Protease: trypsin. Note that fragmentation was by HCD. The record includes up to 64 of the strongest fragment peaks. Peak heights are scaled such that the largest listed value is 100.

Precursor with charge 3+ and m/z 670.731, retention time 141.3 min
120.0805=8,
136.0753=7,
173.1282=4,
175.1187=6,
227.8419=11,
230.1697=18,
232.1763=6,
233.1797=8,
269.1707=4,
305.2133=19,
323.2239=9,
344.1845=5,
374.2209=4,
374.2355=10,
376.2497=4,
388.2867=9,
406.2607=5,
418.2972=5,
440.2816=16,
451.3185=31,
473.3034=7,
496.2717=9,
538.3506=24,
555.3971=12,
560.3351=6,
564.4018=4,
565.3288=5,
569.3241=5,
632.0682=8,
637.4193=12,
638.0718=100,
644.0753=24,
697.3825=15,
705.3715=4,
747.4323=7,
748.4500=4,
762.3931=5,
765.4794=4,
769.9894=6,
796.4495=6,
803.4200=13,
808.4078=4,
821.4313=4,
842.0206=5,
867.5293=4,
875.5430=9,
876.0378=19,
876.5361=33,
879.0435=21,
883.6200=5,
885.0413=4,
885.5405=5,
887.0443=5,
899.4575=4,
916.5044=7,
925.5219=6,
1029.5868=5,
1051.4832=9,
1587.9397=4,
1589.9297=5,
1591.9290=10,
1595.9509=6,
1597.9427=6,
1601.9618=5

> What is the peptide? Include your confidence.
(tmtpro)-S(ph)VSQDLIK(tmtpro)K(tmtpro)
Estimated confidence: fairly confident
Lower-ranked matches: (tmtpro)-SVS(ph)QDLIK(tmtpro)K(tmtpro) - doubtful
The site of the modification is ambiguous.

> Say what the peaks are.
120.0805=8 ?,
136.0753=7 ?,
173.1282=4 ?,
175.1187=6 ?,
227.8419=11 ?,
230.1697=18 ?,
232.1763=6 ?,
233.1797=8 ?,
269.1707=4 ?,
305.2133=19 tag ion,
323.2239=9 ?,
344.1845=5 ?,
374.2209=4 ?,
374.2355=10 ?,
376.2497=4 ?,
388.2867=9 ?,
406.2607=5 ?,
418.2972=5 ?,
440.2816=16 ?,
451.3185=31 y1,
473.3034=7 b2-H3PO4,
496.2717=9 ?,
538.3506=24 ?,
555.3971=12 y4(2+),
560.3351=6 b3-H3PO4,
564.4018=4 ?,
565.3288=5 ?,
569.3241=5 ?,
632.0682=8 ?,
637.4193=12 ?,
638.0718=100 precursor-H3PO4(3+),
644.0753=24 ?,
697.3825=15 ?,
705.3715=4 ?,
747.4323=7 ?,
748.4500=4 ?,
762.3931=5 ?,
765.4794=4 ?,
769.9894=6 y8(2+),
796.4495=6 ?,
803.4200=13 b5-H3PO4,
808.4078=4 ?,
821.4313=4 ?,
842.0206=5 ?,
867.5293=4 ?,
875.5430=9 ?,
876.0378=19 ?,
876.5361=33 ?,
879.0435=21 ?,
883.6200=5 y2,
885.0413=4 ?,
885.5405=5 ?,
887.0443=5 ?,
899.4575=4 ?,
916.5044=7 b6-H3PO4,
925.5219=6 ?,
1029.5868=5 b7-H3PO4,
1051.4832=9 ?,
1587.9397=4 ?,
1589.9297=5 ?,
1591.9290=10 ?,
1595.9509=6 ?,
1597.9427=6 ?,
1601.9618=5 ?